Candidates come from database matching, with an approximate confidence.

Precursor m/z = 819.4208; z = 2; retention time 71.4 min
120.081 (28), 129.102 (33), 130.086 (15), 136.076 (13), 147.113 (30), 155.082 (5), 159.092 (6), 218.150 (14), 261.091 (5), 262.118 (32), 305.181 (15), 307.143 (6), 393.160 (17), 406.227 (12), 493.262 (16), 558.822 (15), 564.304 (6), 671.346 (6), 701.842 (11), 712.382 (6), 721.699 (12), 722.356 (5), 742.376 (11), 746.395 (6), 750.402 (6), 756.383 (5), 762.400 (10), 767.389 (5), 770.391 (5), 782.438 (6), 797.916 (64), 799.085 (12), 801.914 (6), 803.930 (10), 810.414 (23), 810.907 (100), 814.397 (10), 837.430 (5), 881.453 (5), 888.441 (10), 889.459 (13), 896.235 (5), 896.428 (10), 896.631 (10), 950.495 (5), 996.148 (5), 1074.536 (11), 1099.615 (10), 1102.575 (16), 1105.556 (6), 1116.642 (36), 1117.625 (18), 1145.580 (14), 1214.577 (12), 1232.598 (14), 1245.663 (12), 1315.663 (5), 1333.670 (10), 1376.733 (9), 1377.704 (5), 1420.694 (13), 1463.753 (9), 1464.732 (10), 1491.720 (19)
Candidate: (carb)-AFMEPLRSVASTSAK, 99%
Elemental formula: C70H116N20O23S
Share of listed intensity explained: 64%
Source protein: Probable JmjC domain-containing histone demethylation protein 2C (JMJD1C, Q15652)
Species: Homo sapiens
Order taken from the database: P5-R7, S8-V9
Annotated peaks: 120.081 -> Imm-F | 129.102 -> y1-H2O | 130.086 -> y1-NH3 | 147.113 -> y1 | 218.150 -> y2 | 261.091 -> int(ME) | 262.118 -> b2 | 305.181 -> y3 | 393.160 -> b3 | 406.227 -> y4 | 493.262 -> y5 | 558.822 -> y11^2+ | 564.304 -> y6 | 701.842 -> b13-H2O^2+ | 750.402 -> y8 | 762.400 -> y14^2+ | 810.414 -> prec-H2O^2+ | 810.907 -> prec-NH3^2+ | 888.441 -> b7 | 889.459 -> y9-NH3 | 1074.536 -> b9 | 1099.615 -> y11-NH3 | 1116.642 -> y11 | 1145.580 -> b10 | 1232.598 -> b11 | 1245.663 -> y12 | 1315.663 -> b12-H2O | 1333.670 -> b12 | 1376.733 -> y13 | 1420.694 -> b13 | 1491.720 -> b14

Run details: Sampled organism(s): Homo sapiens. Experimental condition: strain: U2OS; treatment: untreated; time: 0 h; extract: His10-SUMO-2 conjugate purification (denaturing). Enzyme used for proteolysis: trypsin. Frag. method: HCD.